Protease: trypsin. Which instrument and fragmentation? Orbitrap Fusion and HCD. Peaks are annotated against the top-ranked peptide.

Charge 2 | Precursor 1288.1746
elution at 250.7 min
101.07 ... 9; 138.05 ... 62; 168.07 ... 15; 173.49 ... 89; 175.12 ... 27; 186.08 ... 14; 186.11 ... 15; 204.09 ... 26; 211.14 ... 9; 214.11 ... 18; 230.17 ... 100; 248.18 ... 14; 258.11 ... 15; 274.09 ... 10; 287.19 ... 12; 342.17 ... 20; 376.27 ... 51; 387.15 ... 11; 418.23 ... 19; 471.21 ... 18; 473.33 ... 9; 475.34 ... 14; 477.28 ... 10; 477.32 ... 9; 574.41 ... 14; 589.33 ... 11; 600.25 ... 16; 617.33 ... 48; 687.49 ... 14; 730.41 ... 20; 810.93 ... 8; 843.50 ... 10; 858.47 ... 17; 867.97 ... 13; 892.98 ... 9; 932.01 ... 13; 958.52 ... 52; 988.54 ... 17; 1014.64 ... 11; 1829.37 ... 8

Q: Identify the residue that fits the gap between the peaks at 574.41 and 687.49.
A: Observed difference: 113.08. Matching residue: leucine or isoleucine (L/I). Residue mass: 113.08.

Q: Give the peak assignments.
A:
- whole tag, 230.17
- b7, 958.52
- y1, 376.27
- b4, 617.33
- b5, 730.41
- b2, 418.23
- y2, 475.34
- y3, 574.41
- y4, 687.49
- b1, 287.19
- y7, 1014.64
- a4, 589.33
- b6, 843.50
- immonium Q, 101.07

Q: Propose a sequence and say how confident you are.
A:
* [TMT6plex]-GMAQILDPC[Carbamidomethyl]WC[Carbamidomethyl]PTELVVK[TMT6plex] - 0.99